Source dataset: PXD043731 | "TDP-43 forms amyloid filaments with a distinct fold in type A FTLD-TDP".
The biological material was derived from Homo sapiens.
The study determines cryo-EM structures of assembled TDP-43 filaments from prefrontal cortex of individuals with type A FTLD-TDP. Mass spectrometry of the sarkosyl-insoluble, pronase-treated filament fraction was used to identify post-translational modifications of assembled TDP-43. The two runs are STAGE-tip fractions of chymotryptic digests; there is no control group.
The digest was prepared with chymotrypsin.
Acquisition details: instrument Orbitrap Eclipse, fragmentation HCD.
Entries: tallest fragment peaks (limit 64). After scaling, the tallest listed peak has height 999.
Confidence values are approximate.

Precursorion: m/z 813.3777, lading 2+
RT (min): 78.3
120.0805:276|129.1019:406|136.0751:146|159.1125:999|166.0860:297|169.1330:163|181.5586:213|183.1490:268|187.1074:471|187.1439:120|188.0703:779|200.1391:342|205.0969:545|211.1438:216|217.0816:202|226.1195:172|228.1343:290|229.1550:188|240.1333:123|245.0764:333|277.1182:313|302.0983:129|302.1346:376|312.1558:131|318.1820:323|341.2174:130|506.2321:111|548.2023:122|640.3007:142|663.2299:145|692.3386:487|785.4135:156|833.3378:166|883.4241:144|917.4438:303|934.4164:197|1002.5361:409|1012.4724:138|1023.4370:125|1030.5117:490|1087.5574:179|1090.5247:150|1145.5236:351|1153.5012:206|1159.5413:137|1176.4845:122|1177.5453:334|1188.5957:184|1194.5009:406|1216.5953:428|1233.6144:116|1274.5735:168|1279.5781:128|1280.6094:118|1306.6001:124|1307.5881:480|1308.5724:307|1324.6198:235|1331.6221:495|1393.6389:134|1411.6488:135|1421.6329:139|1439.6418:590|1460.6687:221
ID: SVDFSRPQLGEDEF, 0.99
Modifications: none
Elemental formula: C71H104N18O26
Bond coverage: 10 of 13
Protein match: Heterogeneous nuclear ribonucleoprotein U-like protein 2 (HNRNPUL2, Q1KMD3)
Position in protein: 319-332
Organism: Homo sapiens
Neutral mass: 1624.741 Da
Order not shown by the fragments: S1-V2, P7-Q8, L9-G10
What each peak is:
| m/z | ion |
|---|---|
| 120.0805 | imm(F) |
| 159.1125 | a2 |
| 166.0860 | y1 |
| 187.1074 | b2 |
| 217.0816 | int. ED-CO |
| 226.1195 | int. PQ |
| 245.0764 | int. ED |
| 277.1182 | y2-H2O |
| 302.0983 | int. GED |
| 302.1346 | b3 |
| 506.2321 | int. DFSR |
| 692.3386 | b6 |
| 917.4438 | b8 |
| 934.4164 | y8 |
| 1087.5574 | b10 |
| 1090.5247 | y9 |
| 1159.5413 | y10-H2O |
| 1177.5453 | y10 |
| 1188.5957 | a11 |
| 1216.5953 | b11 |
| 1306.6001 | y11-H2O |
| 1307.5881 | y11-NH3 |
| 1324.6198 | y11 |
| 1331.6221 | b12 |
| 1421.6329 | y12-H2O |
| 1439.6418 | y12 |
| 1460.6687 | b13 |